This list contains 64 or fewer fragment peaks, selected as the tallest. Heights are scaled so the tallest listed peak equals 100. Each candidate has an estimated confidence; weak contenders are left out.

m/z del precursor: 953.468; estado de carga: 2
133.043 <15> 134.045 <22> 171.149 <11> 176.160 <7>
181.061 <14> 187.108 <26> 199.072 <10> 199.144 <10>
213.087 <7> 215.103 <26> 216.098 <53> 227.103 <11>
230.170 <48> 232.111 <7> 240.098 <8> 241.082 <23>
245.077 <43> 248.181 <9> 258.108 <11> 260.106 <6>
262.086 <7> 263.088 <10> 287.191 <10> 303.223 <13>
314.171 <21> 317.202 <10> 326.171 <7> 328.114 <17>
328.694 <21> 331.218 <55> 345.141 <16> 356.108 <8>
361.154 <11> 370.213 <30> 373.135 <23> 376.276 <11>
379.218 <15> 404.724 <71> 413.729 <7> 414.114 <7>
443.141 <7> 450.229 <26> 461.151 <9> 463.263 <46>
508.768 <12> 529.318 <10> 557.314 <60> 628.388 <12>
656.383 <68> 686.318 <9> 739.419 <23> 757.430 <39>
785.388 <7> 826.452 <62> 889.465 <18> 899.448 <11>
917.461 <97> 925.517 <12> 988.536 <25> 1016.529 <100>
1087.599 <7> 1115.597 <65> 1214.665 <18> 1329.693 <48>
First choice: [TMT6plex]-TPEVTC[Carbamidomethyl]VVVDVSQED
Confidence: firm
PTMs: a TMT 6/10/11-plex tag on the N-terminus and carbamidomethylation on C6 | Calculated monoisotopic mass: 1904.9240 Da | Source protein: Immunoglobulin heavy constant gamma 4 (IGHG4, P01861) | Residues: 136-150 | Neutral mass: 1904.921 Da | Peptide ends: one end was not made by the enzyme | Order not fixed by the main ion series: P2-E3, V11-Q13
What each peak is:
133.043 <15>[C(cam) immonium] 134.045 <22>[y1+] 171.149 <11>[internal VV-CO] 176.160 <7>[?]
181.061 <14>[?] 187.108 <26>[internal VS] 199.072 <10>[?] 199.144 <10>[internal VV]
213.087 <7>[?] 215.103 <26>[internal VD] 216.098 <53>[internal SQ] 227.103 <11>[internal PE]
230.170 <48>[intact tag] 232.111 <7>[internal C[Carbamidomethyl]V-CO] 240.098 <8>[internal QE-H2O] 241.082 <23>[?]
245.077 <43>[y2-H2O+] 248.181 <9>[?] 258.108 <11>[internal QE] 260.106 <6>[internal C[Carbamidomethyl]V]
262.086 <7>[internal TC[Carbamidomethyl]] 263.088 <10>[y2+] 287.191 <10>[?] 303.223 <13>[a1+]
314.171 <21>[internal VVD] 317.202 <10>[?] 326.171 <7>[internal PEV] 328.114 <17>[?]
328.694 <21>[?] 331.218 <55>[b1+] 345.141 <16>[internal SQE] 356.108 <8>[?]
361.154 <11>[internal VTC[Carbamidomethyl]] 370.213 <30>[?] 373.135 <23>[y3-H2O+] 376.276 <11>[?]
379.218 <15>[?] 404.724 <71>[?] 413.729 <7>[?] 414.114 <7>[?]
443.141 <7>[?] 450.229 <26>[?] 461.151 <9>[y4-NH3+] 463.263 <46>[?]
508.768 <12>[?] 529.318 <10>[a3+] 557.314 <60>[b3+] 628.388 <12>[a4+]
656.383 <68>[b4+] 686.318 <9>[internal PEVTC[Carbamidomethyl]V] 739.419 <23>[b5-H2O+] 757.430 <39>[b5+]
785.388 <7>[?] 826.452 <62>[?] 889.465 <18>[a6+] 899.448 <11>[b6-H2O+]
917.461 <97>[b6+] 925.517 <12>[?] 988.536 <25>[a7+] 1016.529 <100>[b7+]
1087.599 <7>[a8+] 1115.597 <65>[b8+] 1214.665 <18>[b9+] 1329.693 <48>[b10+]

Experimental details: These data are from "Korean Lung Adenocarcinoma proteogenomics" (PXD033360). The sample was sourced from Homo sapiens. The sample: material: lung tissue; clinical group: never-smoker lung adenocarcinoma without EGFR or ALK alteration; extract: tryptic peptides, high-pH reversed-phase fraction, global proteome; fraction: 15. Protease for the digest: trypsin. Which instrument and fragmentation? Q Exactive and HCD.